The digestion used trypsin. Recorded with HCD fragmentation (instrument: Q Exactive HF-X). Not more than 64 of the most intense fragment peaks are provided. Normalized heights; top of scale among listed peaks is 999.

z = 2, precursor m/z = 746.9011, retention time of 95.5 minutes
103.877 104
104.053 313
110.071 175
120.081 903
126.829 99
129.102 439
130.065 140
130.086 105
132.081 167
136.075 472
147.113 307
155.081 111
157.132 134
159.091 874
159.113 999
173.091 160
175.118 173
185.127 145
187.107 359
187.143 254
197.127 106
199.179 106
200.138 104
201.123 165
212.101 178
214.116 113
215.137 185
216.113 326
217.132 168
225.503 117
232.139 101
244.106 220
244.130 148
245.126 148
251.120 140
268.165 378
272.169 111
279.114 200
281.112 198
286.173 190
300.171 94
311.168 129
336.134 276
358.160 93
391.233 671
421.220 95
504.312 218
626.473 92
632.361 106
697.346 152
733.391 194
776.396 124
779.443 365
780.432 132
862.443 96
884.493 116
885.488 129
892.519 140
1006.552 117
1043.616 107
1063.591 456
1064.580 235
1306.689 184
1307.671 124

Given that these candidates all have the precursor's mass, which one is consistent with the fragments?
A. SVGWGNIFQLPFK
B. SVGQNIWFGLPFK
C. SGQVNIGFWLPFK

A: SVGWGNIFQLPFK.

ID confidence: secure, 99%
Ions assigned:
- y1, 147.113
- y3, 391.233
- y4, 504.312
- y6, 779.443
- y7, 892.519
- y9, 1063.591
- y11, 1306.689
- b2, 187.107
- b3, 244.130
- y1-H2O, 129.102
- y1-NH3, 130.086
- a2, 159.113
- int(GW-CO), 216.113
- int(PF-CO), 217.132
- int(GW), 244.106
- int(PF), 245.126
- imm F, 120.081
- imm W, 159.091